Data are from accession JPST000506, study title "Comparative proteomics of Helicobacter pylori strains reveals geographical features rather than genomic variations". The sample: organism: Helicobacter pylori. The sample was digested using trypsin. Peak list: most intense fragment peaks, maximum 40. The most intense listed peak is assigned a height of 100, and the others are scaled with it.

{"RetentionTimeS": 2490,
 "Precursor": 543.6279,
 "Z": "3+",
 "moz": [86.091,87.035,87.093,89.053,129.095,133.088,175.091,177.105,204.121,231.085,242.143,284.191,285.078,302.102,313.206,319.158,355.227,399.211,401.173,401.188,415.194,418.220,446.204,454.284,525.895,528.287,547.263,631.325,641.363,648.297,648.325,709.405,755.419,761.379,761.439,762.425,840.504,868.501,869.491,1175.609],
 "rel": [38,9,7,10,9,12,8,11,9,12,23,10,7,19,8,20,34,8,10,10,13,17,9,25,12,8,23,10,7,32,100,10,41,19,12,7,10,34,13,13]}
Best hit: unknown